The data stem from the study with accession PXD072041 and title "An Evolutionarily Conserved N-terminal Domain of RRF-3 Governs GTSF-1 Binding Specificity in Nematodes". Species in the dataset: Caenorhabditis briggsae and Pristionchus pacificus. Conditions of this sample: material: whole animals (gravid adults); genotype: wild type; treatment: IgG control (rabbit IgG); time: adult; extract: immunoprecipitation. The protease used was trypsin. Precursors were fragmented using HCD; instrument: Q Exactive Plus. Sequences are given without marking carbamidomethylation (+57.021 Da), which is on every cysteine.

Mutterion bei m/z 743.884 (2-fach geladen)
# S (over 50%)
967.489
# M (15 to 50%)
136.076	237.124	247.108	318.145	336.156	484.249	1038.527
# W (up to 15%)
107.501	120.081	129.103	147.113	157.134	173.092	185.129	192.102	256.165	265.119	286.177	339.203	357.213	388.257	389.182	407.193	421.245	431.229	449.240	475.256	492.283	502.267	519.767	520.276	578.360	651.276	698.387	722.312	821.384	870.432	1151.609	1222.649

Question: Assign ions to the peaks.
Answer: 120.081: immonium F; 129.103: y1-18; 136.076: immonium Y; 147.113: y1; 157.134: internal-AL-28; 173.092: internal-TA; 185.129: internal-AL; 237.124: a2; 247.108: b2-18; 256.165: internal-ALA; 265.119: b2; 286.177: internal-TAL; 318.145: b3-18; 336.156: b3; 339.203: internal-LAPG; 357.213: internal-TALA; 388.257: y4; 421.245: a4; 431.229: b4-18; 449.240: b4; 484.249: y9^2; 492.283: a5; 502.267: b5-18; 519.767: y10^2; 520.276: b5; 651.276: internal-PGDYFA; 698.387: y6; 870.432: y8; 967.489: y9; 1038.527: y10; 1151.609: y11; 1222.649: y12

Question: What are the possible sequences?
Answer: YTALAPGDYFAAVK
Posterior probability: 99%
Other candidates: nothing close